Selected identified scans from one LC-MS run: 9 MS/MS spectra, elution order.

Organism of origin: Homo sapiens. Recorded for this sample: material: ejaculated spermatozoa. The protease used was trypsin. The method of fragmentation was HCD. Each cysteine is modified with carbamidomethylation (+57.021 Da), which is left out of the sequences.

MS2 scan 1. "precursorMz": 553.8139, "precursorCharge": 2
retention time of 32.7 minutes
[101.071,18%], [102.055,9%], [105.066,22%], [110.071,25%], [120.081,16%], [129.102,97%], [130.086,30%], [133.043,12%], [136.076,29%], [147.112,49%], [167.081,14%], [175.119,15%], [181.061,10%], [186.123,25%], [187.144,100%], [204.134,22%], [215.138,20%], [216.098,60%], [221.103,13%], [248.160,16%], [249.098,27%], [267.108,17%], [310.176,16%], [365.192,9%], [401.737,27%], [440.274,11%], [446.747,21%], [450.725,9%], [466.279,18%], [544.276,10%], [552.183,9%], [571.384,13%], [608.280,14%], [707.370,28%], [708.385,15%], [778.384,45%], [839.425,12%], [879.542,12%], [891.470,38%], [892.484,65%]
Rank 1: TLGKFDQLGK [0.90]
Annotated peaks: y1 at 147.112, y2 at 204.134, y6 at 707.370, y8 at 892.484, y8++ at 446.747, b2 at 215.138, y1-H2O at 129.102, y1-NH3 at 130.086, y2-H2O at 186.123, a2 at 187.144, Imm-Q at 101.071, Imm-F at 120.081

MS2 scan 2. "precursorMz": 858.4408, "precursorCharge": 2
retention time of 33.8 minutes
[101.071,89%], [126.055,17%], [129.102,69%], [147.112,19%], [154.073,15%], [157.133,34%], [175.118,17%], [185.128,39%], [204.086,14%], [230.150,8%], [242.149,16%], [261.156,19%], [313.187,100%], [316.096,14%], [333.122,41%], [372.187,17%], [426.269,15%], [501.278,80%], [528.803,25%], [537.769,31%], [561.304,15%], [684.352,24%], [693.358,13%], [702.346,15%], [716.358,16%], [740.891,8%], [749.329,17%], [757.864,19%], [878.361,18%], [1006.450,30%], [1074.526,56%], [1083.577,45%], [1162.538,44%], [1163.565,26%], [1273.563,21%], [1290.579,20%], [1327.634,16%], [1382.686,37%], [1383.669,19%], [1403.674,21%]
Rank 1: ALQIQGVKENMDQNK [0.99]
Annotated peaks: y1 at 147.112, y2 at 261.156, y6 at 749.329, y7 at 878.361, y8 at 1006.450, y10 at 1162.538, y12 at 1403.674, y12++ at 702.346, b2 at 185.128, b3 at 313.187, b4 at 426.269, y1-H2O at 129.102, y3-NH3 at 372.187, y11-NH3 at 1273.563, y12-H2O++ at 693.358, y13-NH3++ at 757.864, a2 at 157.133, Imm-Q at 101.071

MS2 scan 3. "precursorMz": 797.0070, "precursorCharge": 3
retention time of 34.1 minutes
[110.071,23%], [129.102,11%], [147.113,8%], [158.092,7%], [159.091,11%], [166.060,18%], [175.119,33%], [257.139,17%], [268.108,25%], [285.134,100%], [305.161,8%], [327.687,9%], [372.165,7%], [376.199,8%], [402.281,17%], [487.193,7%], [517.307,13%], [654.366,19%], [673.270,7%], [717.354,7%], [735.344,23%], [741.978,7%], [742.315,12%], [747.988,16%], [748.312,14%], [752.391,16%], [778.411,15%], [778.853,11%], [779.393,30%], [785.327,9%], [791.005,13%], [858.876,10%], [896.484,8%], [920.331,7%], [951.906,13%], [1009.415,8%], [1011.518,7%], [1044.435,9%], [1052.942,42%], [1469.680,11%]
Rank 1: FHSDWCSPSNCDEIHDRVK [0.99]
Annotated peaks: y1 at 147.113, y3 at 402.281, y4 at 517.307, y5 at 654.366, y5++ at 327.687, y7 at 896.484, y8 at 1011.518, y12 at 1469.680, y12++ at 735.344, y13++ at 778.853, y14++ at 858.876, y15++ at 951.906, y16++ at 1009.415, y17++ at 1052.942, y18+++ at 747.988, b2 at 285.134, b3 at 372.165, b4 at 487.193, b5 at 673.270, b7 at 920.331, y1-H2O at 129.102, y17-NH3++ at 1044.435, a2 at 257.139, parent-H2O+++ at 791.005, Imm-H at 110.071, Imm-W at 159.091

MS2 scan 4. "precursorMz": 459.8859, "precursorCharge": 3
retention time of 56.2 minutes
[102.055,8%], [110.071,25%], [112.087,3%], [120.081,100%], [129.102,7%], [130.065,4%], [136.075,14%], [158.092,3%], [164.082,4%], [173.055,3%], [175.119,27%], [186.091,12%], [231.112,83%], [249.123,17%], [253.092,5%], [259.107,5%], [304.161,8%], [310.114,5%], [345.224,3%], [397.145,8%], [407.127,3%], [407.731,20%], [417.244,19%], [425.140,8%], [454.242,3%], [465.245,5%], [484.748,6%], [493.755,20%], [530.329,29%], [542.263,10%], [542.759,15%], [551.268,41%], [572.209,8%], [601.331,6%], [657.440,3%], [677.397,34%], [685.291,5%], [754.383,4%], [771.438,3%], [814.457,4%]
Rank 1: EFN[Deamidated]GDHFLLER [0.99]
Annotated peaks: y1 at 175.119, y2 at 304.161, y3 at 417.244, y4 at 530.329, y5 at 677.397, y6 at 814.457, y6++ at 407.731, y7++ at 465.245, y8++ at 493.755, y9++ at 551.268, y1-NH3 at 158.092, y8-H2O++ at 484.748, y9-H2O++ at 542.263, y9-NH3++ at 542.759, b2-H2O at 259.107, a1 at 102.055, a2 at 249.123, int. N[Deamidated]G at 173.055, int. DH at 253.092, int. GDH at 310.114, int. N[Deamidated]GDH at 425.140, Imm-H at 110.071, Imm-R-NH3 at 112.087, Imm-F at 120.081

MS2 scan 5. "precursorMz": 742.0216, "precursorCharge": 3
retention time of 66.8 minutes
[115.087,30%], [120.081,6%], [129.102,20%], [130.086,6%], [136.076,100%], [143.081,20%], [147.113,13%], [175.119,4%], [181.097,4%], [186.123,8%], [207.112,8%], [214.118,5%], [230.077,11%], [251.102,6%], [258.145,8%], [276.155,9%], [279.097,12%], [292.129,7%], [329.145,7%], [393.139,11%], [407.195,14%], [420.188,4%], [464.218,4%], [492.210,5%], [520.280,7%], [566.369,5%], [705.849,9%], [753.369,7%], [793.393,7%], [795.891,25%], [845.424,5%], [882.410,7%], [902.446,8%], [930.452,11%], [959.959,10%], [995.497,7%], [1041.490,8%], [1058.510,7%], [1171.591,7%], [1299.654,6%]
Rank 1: AAYDNVYQQLQHCLLMEK [0.99]
Annotated peaks: y1 at 147.113, y2 at 276.155, y3 at 407.195, y4 at 520.280, y6 at 793.393, y7 at 930.452, y8 at 1058.510, y9 at 1171.591, y10 at 1299.654, y12++ at 795.891, y13++ at 845.424, y14++ at 902.446, y15++ at 959.959, y16++ at 1041.490, b2 at 143.081, y1-H2O at 129.102, y1-NH3 at 130.086, y2-H2O at 258.145, y11-NH3++ at 705.849, a2 at 115.087, int. NV-CO at 186.123, int. NV at 214.118, int. DN at 230.077, int. YD-CO at 251.102, int. YD at 279.097, int. YQ at 292.129, int. DNV at 329.145, int. YDN at 393.139, int. YQQ at 420.188, int. YDNV at 492.210, Imm-Y at 136.076

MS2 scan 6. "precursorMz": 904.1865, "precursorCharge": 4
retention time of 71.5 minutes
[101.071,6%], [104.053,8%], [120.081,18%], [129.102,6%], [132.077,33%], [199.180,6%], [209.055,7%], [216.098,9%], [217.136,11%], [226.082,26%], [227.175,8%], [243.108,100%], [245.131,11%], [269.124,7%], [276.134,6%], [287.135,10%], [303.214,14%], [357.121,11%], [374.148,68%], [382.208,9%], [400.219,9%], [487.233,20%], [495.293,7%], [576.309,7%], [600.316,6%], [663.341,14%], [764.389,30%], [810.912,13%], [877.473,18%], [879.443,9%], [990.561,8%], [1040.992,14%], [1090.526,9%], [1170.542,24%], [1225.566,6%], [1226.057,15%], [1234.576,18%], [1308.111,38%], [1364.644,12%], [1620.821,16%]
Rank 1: NQMILANTLFQCVCYHPEEFQIITSGTDRK [0.99]
Annotated peaks: y2 at 303.214, y5 at 576.309, y6 at 663.341, y7 at 764.389, y8 at 877.473, y9 at 990.561, y14 at 1620.821, y14++ at 810.912, y15++ at 879.443, y17++ at 1040.992, y18++ at 1090.526, y19++ at 1170.542, y20++ at 1234.576, y21++ at 1308.111, y22++ at 1364.644, b2 at 243.108, b3 at 374.148, b4 at 487.233, b5 at 600.316, y1-H2O at 129.102, y20-H2O++ at 1225.566, y20-NH3++ at 1226.057, b2-NH3 at 226.082, b3-NH3 at 357.121, int. IL-CO at 199.180, int. NT at 216.098, int. MI-CO at 217.136, int. IL at 227.175, int. MI at 245.131, int. ANT-H2O at 269.124, int. FQ at 276.134, int. ANT at 287.135, int. LANT at 400.219, Imm-Q at 101.071, Imm-M at 104.053, Imm-F at 120.081

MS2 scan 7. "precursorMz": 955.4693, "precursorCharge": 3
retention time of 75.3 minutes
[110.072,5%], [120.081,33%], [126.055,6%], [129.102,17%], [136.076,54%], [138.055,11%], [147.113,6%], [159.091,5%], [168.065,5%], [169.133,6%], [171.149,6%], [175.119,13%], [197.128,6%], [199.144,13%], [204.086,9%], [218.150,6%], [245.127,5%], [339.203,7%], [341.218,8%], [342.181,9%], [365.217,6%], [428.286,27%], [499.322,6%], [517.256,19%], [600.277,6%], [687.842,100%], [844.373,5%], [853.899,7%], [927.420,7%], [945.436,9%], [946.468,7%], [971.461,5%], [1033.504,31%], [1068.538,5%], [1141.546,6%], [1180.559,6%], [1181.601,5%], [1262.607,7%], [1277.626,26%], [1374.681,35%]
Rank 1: FFTGYLDTPVVSYPPFPGNEANYLR [0.90]
Annotated peaks: y1 at 175.119, y9 at 1033.504, y9++ at 517.256, y10 at 1180.559, y11 at 1277.626, y12 at 1374.681, y12++ at 687.842, b8 at 945.436, b10 at 1141.546, y15-NH3++ at 853.899, b8-H2O at 927.420, int. PV-CO at 169.133, int. VV-CO at 171.149, int. PV at 197.128, int. VV at 199.144, int. PF at 245.127, int. PPF at 342.181, Imm-F at 120.081, Imm-Y at 136.076

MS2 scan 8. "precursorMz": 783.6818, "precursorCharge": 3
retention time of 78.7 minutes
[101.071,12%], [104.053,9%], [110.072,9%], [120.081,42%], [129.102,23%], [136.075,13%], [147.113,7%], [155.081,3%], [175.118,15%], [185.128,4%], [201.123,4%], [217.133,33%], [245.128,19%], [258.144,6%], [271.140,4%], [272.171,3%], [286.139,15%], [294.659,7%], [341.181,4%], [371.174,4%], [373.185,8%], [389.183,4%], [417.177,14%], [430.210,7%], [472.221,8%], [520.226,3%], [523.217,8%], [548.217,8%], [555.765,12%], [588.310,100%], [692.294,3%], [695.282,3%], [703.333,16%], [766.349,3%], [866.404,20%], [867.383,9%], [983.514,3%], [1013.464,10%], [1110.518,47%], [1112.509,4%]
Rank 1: N[Deamidated]GIMMFDGPFQPFYDPSTQR [0.99]
Annotated peaks: y1 at 175.118, y5 at 588.310, y5++ at 294.659, y6 at 703.333, y7 at 866.404, y8 at 1013.464, y9 at 1110.518, y9++ at 555.765, b3 at 286.139, b4 at 417.177, b5 at 548.217, b6 at 695.282, a3 at 258.144, a4 at 389.183, a5 at 520.226, int. GP at 155.081, int. PF-CO at 217.133, int. PF at 245.128, int. PFQ at 373.185, int. GPFQ at 430.210, int. PFYD at 523.217, Imm-Q at 101.071, Imm-M at 104.053, Imm-F at 120.081, Imm-Y at 136.075

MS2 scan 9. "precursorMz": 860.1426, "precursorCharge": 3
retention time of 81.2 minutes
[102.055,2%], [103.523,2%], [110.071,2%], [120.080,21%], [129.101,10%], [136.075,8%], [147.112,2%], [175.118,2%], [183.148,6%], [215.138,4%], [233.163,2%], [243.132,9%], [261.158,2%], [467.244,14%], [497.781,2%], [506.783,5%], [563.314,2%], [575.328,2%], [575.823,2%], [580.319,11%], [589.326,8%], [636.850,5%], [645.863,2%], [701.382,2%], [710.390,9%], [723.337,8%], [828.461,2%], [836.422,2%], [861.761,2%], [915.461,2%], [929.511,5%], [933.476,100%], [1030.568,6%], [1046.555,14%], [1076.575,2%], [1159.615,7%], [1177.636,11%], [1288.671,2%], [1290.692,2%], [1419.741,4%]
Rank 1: VGLTDKTLTTFIELLPLCSSTLR [0.90]
Annotated peaks: y1 at 175.118, y5 at 563.314, y6 at 723.337, y7 at 836.422, y8 at 933.476, y8++ at 467.244, y9 at 1046.555, y10++ at 580.319, y11 at 1288.671, y12++ at 701.382, b8 at 828.461, b9 at 929.511, b10 at 1030.568, b11 at 1177.636, b11++ at 589.326, b12++ at 645.863, b13 at 1419.741, b13++ at 710.390, y8-H2O at 915.461, b10-H2O++ at 506.783, b11-H2O at 1159.615, b12-H2O++ at 636.850, a2 at 129.101, int. LT at 215.138, int. FI-CO at 233.163, int. IE at 243.132, int. FI at 261.158, Imm-E at 102.055, Imm-F at 120.080